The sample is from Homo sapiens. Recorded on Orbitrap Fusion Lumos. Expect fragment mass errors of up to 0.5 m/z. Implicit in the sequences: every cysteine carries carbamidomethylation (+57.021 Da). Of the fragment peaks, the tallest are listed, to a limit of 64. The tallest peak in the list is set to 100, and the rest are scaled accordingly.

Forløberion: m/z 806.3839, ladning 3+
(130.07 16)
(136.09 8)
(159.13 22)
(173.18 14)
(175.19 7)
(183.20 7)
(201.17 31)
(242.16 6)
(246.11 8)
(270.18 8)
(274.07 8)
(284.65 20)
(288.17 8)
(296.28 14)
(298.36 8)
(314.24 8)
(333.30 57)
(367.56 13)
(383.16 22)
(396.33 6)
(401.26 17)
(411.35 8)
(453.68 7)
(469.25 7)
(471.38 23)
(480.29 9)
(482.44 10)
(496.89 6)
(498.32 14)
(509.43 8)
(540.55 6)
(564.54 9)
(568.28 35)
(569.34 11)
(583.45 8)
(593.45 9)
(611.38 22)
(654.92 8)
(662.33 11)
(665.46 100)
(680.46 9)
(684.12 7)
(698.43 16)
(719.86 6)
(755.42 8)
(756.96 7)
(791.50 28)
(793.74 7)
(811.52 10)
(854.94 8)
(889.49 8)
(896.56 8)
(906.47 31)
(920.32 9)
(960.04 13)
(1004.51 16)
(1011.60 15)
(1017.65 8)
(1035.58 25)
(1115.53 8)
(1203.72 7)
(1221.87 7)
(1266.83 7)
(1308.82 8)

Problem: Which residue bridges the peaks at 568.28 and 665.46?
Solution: The spacing comes out at 97.18. That corresponds to proline (P), residue mass 97.05.

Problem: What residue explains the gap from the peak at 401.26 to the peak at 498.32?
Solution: The spacing of 97.06 matches proline (P), whose residue mass is 97.05.

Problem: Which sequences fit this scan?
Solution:
1) LSLSPISLAESWEDGS[Phospho]PPPQAR (99%)

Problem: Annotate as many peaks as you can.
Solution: 175.19 -> y1, 246.11 -> y2, 471.38 -> y4, 568.28 -> y5, 284.65 -> y5^2, 665.46 -> y6, 333.30 -> y6^2, 889.49 -> y8, 1004.51 -> y9, 201.17 -> b2, 314.24 -> b3, 401.26 -> b4, 498.32 -> b5, 611.38 -> b6, 698.43 -> b7, 811.52 -> b8, 1011.60 -> b10, 791.50 -> y8-H3PO4, 396.33 -> y8-H3PO4^2, 906.47 -> y9-H3PO4, 453.68 -> y9-H3PO4^2, 1035.58 -> y10-H3PO4, 1115.53 -> y10-H2O, 654.92 -> y12-H3PO4^2, 854.94 -> y16-H3PO4^2, 960.04 -> y18-H3PO4^2, 183.20 -> b2-H2O, 296.28 -> b3-H2O, 383.16 -> b4-H2O, 480.29 -> b5-H2O, 593.45 -> b6-H2O, 680.46 -> b7-H2O, 173.18 -> a2, 583.45 -> a6, 159.13 -> immonium W, 569.34 -> y5 iso1

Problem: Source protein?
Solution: Uncharacterized protein C1orf226 (C1orf226, A1L170), residues 234 to 255.

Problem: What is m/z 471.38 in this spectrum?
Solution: The signal at m/z 471.38 corresponds to y4, namely the last 4 residues (PQAR), charge 1+.

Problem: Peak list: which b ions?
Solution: b2, b3, b4, b5, b6, b7, b8 and b10.